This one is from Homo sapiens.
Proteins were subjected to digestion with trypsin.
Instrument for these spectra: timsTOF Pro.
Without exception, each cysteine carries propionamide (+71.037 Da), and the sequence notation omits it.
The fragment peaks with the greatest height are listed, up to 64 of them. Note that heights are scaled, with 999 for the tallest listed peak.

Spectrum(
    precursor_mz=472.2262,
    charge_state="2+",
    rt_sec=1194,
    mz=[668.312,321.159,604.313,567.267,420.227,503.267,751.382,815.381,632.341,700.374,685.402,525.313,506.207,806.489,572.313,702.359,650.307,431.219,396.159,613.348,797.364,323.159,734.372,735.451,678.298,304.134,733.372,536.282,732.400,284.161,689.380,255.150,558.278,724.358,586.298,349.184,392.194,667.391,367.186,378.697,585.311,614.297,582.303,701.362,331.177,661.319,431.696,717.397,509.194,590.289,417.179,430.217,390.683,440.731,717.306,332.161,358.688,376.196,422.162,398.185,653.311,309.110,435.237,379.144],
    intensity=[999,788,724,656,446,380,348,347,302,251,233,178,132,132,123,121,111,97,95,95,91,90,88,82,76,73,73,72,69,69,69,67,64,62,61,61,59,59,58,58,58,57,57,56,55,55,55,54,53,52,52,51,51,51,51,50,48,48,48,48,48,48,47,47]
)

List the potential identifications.
GAFTM[Oxidation]VCK
ID confidence: 0.99

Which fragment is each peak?
304.13 -> y2-NH3 | 321.16 -> y2 | 396.16 -> internal-FTM[Oxidation] | 420.23 -> y3 | 503.27 -> y4-CH4SO | 506.21 -> b5-H2O | 567.27 -> y4 | 604.31 -> y5-CH4SO | 650.31 -> y5-H2O | 668.31 -> y5 | 751.38 -> y6-CH4SO | 797.36 -> y6-H2O | 815.38 -> y6

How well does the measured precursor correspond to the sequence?
Compared with the calculated m/z (472.2224), the error amounts to +8.0 ppm.